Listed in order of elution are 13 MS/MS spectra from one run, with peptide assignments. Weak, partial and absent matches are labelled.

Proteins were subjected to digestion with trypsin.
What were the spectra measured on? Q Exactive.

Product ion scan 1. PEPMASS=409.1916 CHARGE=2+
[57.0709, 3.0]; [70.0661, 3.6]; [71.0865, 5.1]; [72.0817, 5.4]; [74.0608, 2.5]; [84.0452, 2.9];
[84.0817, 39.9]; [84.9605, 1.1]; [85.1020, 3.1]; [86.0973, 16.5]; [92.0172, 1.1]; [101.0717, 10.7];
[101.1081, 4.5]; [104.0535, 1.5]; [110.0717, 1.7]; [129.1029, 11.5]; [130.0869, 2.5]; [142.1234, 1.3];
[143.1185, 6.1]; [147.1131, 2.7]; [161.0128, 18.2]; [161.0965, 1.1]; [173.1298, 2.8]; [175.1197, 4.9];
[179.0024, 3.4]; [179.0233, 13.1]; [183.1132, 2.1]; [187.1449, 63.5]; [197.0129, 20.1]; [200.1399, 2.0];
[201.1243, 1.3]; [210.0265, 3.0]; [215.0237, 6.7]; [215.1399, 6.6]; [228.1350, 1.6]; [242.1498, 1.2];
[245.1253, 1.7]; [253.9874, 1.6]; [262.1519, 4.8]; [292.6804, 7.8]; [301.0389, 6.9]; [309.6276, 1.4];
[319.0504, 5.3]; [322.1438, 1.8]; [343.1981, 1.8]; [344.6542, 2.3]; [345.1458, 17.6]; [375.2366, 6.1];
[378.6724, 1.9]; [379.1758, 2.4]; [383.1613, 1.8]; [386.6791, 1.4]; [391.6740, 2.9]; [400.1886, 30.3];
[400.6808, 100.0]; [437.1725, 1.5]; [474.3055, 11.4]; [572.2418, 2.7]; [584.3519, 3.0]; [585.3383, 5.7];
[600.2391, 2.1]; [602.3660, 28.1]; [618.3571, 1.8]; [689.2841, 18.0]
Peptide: no confident match

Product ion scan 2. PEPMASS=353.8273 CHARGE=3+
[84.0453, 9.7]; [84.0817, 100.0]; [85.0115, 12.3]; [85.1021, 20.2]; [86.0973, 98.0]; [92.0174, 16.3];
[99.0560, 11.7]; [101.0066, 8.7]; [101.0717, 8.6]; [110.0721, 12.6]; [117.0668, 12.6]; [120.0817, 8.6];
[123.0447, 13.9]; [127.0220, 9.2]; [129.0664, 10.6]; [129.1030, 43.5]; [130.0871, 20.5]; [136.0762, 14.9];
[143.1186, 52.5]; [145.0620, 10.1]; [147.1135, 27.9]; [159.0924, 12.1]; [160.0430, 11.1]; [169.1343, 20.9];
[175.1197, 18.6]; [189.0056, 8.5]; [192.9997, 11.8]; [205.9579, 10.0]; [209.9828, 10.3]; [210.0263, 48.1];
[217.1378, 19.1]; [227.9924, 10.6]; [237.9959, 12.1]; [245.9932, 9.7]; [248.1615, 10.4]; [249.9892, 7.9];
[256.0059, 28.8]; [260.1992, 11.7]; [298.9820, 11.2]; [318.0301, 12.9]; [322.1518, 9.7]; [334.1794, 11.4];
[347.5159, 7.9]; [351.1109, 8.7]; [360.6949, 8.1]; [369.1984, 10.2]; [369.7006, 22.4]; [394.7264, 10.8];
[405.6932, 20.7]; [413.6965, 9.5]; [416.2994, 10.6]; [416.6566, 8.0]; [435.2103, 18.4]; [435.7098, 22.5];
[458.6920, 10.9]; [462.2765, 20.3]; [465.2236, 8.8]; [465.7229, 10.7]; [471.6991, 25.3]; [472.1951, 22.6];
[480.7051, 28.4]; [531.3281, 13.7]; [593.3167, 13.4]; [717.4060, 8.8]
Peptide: VATDYPDLK with a calcium ion in place of two protons (+37.947 Da) (unlocalised)
Estimated confidence: 30%
Fragment ions: 84.0817 imm. K-NH3; 86.0973 imm. L/I; 143.1186 a2; 129.1030 y1-H2O; 480.7051 y8²⁺; 147.1135 y1; 471.6991 y8-H2O²⁺; 472.1951 y8-NH3²⁺; 130.0871 y1-NH3; 136.0762 imm. Y; 260.1992 y2

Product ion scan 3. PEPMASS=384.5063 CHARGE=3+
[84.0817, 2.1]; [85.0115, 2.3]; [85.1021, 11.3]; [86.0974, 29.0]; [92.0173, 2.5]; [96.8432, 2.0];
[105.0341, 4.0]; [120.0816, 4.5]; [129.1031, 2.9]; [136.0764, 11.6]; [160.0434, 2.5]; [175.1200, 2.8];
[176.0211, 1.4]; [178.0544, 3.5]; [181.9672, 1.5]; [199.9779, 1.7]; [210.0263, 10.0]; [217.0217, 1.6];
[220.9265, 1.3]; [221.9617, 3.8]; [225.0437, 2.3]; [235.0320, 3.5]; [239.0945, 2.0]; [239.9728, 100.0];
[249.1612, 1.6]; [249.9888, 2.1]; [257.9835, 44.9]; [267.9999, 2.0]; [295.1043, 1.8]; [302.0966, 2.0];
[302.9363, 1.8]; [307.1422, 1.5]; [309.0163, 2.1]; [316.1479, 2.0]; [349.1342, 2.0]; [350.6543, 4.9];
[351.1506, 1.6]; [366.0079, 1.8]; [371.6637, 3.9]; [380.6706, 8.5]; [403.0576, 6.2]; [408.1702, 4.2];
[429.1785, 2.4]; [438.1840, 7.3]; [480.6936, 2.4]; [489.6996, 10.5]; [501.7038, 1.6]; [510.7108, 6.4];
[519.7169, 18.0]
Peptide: LYDELYAAR with a calcium ion in place of two protons (+37.947 Da) (unlocalised)
Estimated confidence: 90%
Fragment ions: 86.0974 imm. L/I; 519.7169 y8²⁺; 136.0764 imm. Y; 380.6706 y6²⁺; 438.1840 y7²⁺; 510.7108 y8-H2O²⁺; 371.6637 y6-H2O²⁺; 175.1200 y1; 429.1785 y7-H2O²⁺; 249.1612 a2

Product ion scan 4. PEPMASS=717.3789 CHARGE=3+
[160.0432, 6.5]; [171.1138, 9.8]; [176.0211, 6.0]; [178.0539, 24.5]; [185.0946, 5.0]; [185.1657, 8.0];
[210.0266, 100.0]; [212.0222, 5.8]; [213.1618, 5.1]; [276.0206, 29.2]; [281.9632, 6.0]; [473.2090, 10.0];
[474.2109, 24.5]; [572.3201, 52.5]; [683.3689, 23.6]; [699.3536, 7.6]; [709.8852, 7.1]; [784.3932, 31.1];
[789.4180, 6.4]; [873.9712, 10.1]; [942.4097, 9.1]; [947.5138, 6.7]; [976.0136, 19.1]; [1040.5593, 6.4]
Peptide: TPGFNTLAVHAGAKPDPATGAR picked at isotope +1
Estimated confidence: 90%
Chemical formula: C94H149N29O29
Fragment ions: 572.3201 y6; 784.3932 y8; 683.3689 b14²⁺; 976.0136 y20²⁺; 873.9712 y18²⁺; 171.1138 a2; 709.8852 y15²⁺; 947.5138 y19²⁺; 1040.5593 y11; 789.4180 b16²⁺

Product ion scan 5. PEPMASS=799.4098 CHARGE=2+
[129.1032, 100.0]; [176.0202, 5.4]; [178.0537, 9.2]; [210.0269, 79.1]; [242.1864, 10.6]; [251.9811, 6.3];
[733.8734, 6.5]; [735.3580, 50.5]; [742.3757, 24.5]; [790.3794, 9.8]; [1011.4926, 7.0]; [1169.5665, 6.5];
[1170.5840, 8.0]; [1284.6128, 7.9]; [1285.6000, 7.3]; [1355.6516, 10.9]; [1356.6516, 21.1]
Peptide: IKADGTYIPMAMGTK picked at isotope +1
Estimated confidence: 90%
Chemical formula: C70H117N17O21S2
Fragment ions: 129.1032 y1-H2O; 735.3580 y7; 742.3757 y14²⁺; 1356.6516 y13 M+1; 1355.6516 y13; 242.1864 b2; 1284.6128 y12; 1011.4926 y9; 1169.5665 y11; 733.8734 y14-NH3²⁺

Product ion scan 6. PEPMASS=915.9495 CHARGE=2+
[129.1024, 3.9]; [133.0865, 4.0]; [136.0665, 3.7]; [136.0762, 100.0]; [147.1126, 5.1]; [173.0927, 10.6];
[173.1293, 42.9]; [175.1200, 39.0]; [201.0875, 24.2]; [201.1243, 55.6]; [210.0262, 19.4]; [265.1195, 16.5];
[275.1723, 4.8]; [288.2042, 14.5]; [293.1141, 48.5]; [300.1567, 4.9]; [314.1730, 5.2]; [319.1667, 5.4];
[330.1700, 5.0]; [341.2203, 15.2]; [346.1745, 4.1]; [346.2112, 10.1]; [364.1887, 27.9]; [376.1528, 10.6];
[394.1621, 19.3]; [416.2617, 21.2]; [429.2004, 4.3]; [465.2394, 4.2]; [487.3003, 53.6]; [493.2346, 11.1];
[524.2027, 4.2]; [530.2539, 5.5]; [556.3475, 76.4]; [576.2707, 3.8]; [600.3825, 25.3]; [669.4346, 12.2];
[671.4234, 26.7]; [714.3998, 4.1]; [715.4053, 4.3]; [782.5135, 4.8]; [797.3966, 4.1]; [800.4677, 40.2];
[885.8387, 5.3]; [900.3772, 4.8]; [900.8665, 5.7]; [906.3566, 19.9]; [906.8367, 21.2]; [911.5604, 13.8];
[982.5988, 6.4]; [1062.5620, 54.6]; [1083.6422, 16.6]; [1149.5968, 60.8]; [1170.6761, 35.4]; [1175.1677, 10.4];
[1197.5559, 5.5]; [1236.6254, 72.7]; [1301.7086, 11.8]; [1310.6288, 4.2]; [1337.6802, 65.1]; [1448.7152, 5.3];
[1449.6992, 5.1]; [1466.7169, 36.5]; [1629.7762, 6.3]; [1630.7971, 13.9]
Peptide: SLYETSSFDEALAQIR picked at isotope +1
Estimated confidence: 99%
Chemical formula: C80H124N20O29
Fragment ions: 136.0762 imm. Y; 1236.6254 y11; 1337.6802 y12; 1149.5968 y10; 201.1243 b2; 1062.5620 y9; 487.3003 y4; 293.1141 internal-YE; 173.1293 a2; 800.4677 y7; 175.1200 y1; 1466.7169 y13; 364.1887 b3; 671.4234 y6; 600.3825 y5; 201.0875 internal-EA; 416.2617 y3; 394.1621 internal-YET; 265.1195 internal-YE-CO; 288.2042 y2; 493.2346 b4; 173.0927 internal-EA-CO; 376.1528 internal-YET-H2O; 1629.7762 y14; 1448.7152 y13-H2O; 314.1730 internal-EAL; 1449.6992 y13-NH3; 429.2004 internal-DEAL; 465.2394 a4; 346.1745 b3-H2O; 576.2707 b5-H2O

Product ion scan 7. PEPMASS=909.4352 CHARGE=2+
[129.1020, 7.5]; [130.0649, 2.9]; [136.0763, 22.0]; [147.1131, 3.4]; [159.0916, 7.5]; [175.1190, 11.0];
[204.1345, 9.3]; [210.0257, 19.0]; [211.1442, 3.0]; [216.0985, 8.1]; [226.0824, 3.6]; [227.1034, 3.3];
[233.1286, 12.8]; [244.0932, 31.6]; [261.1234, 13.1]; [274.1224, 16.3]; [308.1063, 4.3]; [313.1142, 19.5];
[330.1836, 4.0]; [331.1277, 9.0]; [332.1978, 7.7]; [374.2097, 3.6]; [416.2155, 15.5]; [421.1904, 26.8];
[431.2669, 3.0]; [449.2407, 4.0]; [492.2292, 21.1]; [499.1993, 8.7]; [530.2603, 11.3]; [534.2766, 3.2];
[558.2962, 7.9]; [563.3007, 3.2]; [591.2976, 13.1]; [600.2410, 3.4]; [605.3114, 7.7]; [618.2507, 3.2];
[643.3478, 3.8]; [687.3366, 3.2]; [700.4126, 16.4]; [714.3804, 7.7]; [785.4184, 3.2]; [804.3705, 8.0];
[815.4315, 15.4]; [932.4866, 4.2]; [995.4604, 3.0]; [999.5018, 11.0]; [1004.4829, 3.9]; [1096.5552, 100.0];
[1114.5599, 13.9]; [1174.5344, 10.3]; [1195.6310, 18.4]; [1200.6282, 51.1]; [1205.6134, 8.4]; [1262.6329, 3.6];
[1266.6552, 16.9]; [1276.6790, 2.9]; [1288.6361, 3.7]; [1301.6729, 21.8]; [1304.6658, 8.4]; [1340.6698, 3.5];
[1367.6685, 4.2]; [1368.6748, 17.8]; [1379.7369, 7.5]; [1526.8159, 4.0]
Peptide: NESWTPEFLALNPN(deam)GK
Estimated confidence: 95%
Chemical formula: C82H120N20O27
Fragment ions: 1200.6282 y11; 244.0932 b2; 1301.6729 y12; 313.1142 b3-H2O; 416.2155 y4; 530.2603 y5; 204.1345 y2; 331.1277 b3; 499.1993 b4-H2O; 216.0985 a2; 558.2962 internal-PEFLA; 332.1978 internal-FLA; 714.3804 y7; 129.1020 y1-H2O; 159.0916 imm. W; 643.3478 y6; 1288.6361 b11; 226.0824 b2-H2O; 600.2410 b5-H2O; 147.1131 y1; 618.2507 b5

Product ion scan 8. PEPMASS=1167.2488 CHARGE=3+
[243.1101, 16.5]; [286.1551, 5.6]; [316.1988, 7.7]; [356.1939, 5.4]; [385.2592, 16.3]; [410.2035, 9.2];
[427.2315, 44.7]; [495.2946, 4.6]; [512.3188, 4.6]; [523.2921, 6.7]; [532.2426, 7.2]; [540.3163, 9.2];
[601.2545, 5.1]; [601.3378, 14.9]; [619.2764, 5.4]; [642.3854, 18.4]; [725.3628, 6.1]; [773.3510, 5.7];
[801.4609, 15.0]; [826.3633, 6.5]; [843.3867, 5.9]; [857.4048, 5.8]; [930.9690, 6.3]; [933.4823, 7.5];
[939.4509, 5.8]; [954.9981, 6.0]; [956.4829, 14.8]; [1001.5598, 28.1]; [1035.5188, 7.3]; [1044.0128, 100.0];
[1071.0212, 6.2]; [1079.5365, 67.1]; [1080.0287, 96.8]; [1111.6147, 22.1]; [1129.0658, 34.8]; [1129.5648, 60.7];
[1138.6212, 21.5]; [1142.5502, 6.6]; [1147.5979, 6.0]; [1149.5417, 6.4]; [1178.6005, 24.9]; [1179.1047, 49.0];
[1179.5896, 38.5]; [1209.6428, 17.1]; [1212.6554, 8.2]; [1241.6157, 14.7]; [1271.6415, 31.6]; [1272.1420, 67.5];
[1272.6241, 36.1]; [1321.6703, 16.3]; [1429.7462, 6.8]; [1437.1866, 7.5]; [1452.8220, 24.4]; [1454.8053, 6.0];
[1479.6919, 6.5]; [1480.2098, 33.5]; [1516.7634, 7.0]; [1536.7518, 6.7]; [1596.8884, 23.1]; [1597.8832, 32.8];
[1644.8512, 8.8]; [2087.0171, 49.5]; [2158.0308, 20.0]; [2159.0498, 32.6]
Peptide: IANQLSDDVWVVAPETDQSGYAHSLSISEPLR picked at isotope +2
Estimated confidence: 99%
Chemical formula: C153H237N41O53
Fragment ions: 1044.0128 y19²⁺; 1080.0287 y20²⁺ M+1; 1272.1420 y23²⁺ M+1; 1079.5365 y20²⁺; 1129.5648 y21²⁺ M+1; 2087.0171 y19; 1179.1047 y22²⁺ M+1; 427.2315 b4; 1129.0658 y21²⁺; 2159.0498 y20 M+1; 1271.6415 y23²⁺; 1001.5598 y9; 1178.6005 y22²⁺; 1138.6212 y10; 2158.0308 y20; 1209.6428 y11; 243.1101 internal-NQ; 385.2592 y3; 801.4609 y7; 601.3378 y5; 956.4829 b9; 1241.6157 b11; 540.3163 b5; 410.2035 b4-NH3; 1644.8512 y15; 1035.5188 y19-NH3²⁺; 1516.7634 y14; 1429.7462 y13; 523.2921 b5-NH3; 1142.5502 b10; 1479.6919 y27²⁺; 930.9690 y17²⁺; 1071.0212 y20-NH3²⁺; 725.3628 b7-NH3; 939.4509 b9-NH3; 857.4048 b8; 286.1551 internal-VW; 356.1939 internal-NQL; 512.3188 a5

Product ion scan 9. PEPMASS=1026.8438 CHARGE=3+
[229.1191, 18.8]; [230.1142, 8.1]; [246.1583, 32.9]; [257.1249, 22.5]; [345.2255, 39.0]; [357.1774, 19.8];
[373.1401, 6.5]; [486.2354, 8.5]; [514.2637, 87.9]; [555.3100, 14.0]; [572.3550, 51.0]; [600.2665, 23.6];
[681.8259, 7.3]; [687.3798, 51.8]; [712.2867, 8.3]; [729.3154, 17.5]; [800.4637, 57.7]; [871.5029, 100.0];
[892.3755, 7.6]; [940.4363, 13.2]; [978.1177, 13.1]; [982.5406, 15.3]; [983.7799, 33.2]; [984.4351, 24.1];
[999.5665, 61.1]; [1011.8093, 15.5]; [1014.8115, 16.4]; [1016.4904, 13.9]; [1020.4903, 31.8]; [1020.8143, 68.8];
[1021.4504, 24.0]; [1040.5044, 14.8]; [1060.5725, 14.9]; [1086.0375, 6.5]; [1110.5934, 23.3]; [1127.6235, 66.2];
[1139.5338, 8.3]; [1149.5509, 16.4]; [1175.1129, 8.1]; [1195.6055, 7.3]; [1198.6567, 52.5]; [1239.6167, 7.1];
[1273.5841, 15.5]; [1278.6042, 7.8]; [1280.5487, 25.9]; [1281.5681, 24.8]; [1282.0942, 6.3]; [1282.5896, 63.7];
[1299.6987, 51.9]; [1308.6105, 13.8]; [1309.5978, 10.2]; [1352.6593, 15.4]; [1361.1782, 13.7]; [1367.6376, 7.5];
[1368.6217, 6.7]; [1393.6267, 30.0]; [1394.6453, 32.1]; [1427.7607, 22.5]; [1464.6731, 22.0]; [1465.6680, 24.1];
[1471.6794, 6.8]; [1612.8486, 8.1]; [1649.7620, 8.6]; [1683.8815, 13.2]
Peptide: DIQNEEYEKMLAGQQTAQQALDNIVAR picked at isotope +2
Estimated confidence: 98%
Chemical formula: C129H210N38O47S
Fragment ions: 871.5029 y8; 1127.6235 y10; 999.5665 y9; 800.4637 y7; 1198.6567 y11; 1299.6987 y12; 687.3798 y6; 572.3550 y5; 345.2255 y3; 246.1583 y2; 1020.4903 parent-NH3³⁺; 1393.6267 b11; 1280.5487 b10; 1465.6680 b12 M+1; 600.2665 b5; 1110.5934 y10-NH3; 257.1249 internal-QQ; 1427.7607 y13; 1464.6731 b12; 357.1774 b3; 229.1191 b2; 729.3154 b6; 982.5406 y9-NH3; 555.3100 y10-H2O²⁺; 1683.8815 y16; 1649.7620 b14; 712.2867 b6-NH3; 1612.8486 y15; 230.1142 internal-QT; 892.3755 b7

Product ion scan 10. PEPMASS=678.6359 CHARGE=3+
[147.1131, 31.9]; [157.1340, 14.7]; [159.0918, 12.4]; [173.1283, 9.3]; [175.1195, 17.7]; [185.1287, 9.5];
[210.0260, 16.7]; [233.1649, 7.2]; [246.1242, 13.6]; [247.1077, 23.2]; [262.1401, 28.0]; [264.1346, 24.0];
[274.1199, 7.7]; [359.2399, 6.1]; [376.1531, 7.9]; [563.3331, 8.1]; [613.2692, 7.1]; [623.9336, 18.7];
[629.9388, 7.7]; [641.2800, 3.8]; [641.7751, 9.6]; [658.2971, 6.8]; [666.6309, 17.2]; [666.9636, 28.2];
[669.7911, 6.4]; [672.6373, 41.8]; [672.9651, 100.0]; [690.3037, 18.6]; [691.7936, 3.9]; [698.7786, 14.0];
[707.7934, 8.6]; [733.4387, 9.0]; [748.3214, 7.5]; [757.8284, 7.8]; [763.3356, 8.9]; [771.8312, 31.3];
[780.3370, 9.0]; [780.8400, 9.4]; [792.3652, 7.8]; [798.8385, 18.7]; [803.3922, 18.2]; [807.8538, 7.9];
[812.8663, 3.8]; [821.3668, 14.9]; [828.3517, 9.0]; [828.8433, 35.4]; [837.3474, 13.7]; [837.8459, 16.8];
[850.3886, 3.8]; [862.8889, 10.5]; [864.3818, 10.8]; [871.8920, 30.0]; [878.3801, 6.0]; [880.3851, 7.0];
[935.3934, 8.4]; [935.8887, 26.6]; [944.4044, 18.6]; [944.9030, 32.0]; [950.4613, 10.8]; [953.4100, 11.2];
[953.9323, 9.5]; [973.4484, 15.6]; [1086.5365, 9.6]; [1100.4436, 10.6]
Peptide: QYTVWGQVIEGMENVDK with a calcium ion in place of two protons (+37.947 Da); the site is not settled
Estimated confidence: 40%
Fragment ions: 672.9651 parent-NH3³⁺; 672.6373 parent-H2O³⁺; 944.9030 y16-NH3²⁺; 147.1131 y1; 771.8312 y13²⁺; 871.8920 y15²⁺; 262.1401 y2; 264.1346 a2; 821.3668 y14²⁺; 159.0918 imm. W; 862.8889 y15-H2O²⁺; 641.7751 y11-NH3²⁺; 376.1531 b3-NH3; 274.1199 b2-H2O; 669.7911 y12-H2O²⁺; 641.2800 y11-H2O²⁺

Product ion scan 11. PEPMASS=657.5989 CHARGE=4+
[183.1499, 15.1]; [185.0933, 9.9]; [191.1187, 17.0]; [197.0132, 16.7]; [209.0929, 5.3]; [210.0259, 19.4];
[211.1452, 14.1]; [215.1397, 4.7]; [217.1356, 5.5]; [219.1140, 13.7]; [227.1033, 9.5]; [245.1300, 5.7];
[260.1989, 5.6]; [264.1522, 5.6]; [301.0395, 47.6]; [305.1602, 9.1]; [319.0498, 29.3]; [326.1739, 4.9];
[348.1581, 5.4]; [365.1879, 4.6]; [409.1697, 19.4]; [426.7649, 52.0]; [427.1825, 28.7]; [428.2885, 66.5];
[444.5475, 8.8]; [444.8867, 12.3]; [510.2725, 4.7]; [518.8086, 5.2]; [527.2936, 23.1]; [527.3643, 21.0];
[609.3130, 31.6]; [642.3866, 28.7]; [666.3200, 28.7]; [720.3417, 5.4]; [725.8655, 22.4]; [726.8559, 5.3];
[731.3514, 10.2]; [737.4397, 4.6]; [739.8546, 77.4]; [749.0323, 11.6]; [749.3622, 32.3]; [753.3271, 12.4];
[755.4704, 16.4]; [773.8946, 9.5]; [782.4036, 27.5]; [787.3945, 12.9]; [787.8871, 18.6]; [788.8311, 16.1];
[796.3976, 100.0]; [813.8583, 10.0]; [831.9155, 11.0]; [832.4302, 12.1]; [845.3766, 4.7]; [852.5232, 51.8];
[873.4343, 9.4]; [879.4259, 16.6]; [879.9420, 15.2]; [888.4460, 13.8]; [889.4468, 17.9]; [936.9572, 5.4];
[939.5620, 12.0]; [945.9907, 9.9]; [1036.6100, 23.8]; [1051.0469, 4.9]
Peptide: NKGVQPLLDGVGDFLPSPLDVPAIK, carrying a calcium ion in place of two protons (+37.947 Da) at an undetermined site
Estimated confidence: 90%
Fragment ions: 796.3976 b15²⁺; 739.8546 b14²⁺; 428.2885 y4; 426.7649 y8²⁺; 852.5232 y8; 642.3866 y6; 666.3200 b13²⁺; 1036.6100 y10; 527.2936 b5; 527.3643 y5; 787.8871 b15-NH3²⁺; 889.4468 y17²⁺; 191.1187 b4-H2O²⁺; 879.4259 b17-H2O²⁺; 755.4704 y7; 183.1499 internal-PL-CO; 211.1452 internal-PL; 888.4460 b17²⁺; 787.3945 b15-H2O²⁺; 939.5620 y9; 185.0933 internal-PS; 945.9907 y18²⁺; 260.1989 y2; 264.1522 b5²⁺; 936.9572 b18²⁺; 518.8086 y10²⁺; 326.1739 internal-PLD; 1051.0469 y20²⁺; 510.2725 b5-NH3; 737.4397 b7

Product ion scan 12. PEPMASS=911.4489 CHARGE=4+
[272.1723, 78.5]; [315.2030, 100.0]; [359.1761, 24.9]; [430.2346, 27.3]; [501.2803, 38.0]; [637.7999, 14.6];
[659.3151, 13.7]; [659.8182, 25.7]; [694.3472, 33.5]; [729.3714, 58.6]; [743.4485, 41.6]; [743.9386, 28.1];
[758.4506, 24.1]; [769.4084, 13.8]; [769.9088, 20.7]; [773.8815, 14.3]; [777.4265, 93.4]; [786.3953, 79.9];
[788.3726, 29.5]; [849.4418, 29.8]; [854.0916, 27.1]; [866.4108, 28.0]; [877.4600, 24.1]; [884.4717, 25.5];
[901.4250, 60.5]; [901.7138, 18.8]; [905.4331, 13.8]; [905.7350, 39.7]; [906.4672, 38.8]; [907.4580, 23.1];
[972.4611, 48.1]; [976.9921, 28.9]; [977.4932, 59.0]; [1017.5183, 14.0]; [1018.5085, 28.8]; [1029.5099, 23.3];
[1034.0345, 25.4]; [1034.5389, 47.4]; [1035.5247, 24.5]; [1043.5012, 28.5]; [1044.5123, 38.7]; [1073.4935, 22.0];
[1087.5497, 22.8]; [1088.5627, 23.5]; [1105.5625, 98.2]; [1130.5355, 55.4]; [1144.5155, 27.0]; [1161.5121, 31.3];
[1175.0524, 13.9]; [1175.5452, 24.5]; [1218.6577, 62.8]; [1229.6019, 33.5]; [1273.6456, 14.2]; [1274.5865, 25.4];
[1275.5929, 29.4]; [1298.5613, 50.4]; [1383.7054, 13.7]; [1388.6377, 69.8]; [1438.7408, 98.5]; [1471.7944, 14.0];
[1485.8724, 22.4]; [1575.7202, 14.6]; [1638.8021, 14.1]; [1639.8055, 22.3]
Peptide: IMAGLDKEWSGEAWLADGATVGYLAQEPHLDPAK picked at isotope +3
Estimated confidence: 90%
Chemical formula: C164H247N41O51S
Fragment ions: 315.2030 y3; 1438.7408 y13; 1105.5625 y10; 777.4265 y7; 1388.6377 b13; 1218.6577 y11; 977.4932 y19²⁺ M+1; 1034.5389 y9; 906.4672 y8; 1044.5123 b9; 976.9921 y19²⁺; 1043.5012 b20-NH3²⁺; 430.2346 y4; 659.8182 b12²⁺ M+1; 1088.5627 y10-H2O M+1; 1087.5497 y10-H2O; 769.9088 y14²⁺ M+1; 1017.5183 y9-NH3; 769.4084 y14²⁺; 659.3151 b12²⁺

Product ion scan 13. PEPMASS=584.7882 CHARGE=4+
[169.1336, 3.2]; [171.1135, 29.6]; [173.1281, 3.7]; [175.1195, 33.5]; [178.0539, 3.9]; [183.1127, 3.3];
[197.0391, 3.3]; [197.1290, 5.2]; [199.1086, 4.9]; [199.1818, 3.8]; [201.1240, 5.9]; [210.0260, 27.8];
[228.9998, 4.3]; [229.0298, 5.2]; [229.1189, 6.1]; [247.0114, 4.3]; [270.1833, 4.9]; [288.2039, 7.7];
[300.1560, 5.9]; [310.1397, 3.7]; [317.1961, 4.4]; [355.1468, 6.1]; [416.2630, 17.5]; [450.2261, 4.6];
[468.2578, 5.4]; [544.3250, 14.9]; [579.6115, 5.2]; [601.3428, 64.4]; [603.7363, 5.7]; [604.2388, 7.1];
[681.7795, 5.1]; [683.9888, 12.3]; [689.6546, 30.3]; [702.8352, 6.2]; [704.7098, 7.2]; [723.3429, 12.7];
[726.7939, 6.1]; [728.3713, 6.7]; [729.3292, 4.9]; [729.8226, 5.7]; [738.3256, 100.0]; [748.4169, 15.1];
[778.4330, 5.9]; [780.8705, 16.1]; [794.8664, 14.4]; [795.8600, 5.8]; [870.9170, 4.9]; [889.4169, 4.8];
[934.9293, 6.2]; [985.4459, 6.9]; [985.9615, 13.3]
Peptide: LGVPTEFFSGLSSDLFGQQIR with a potassium ion in place of a proton (+37.956 Da) (unlocalised)
Estimated confidence: 90%
Fragment ions: 601.3428 y5; 175.1195 y1; 171.1135 b2; 416.2630 y3; 748.4169 y6; 544.3250 y4; 723.3429 y13²⁺; 288.2039 y2; 985.4459 y17²⁺; 934.9293 y16²⁺; 270.1833 b3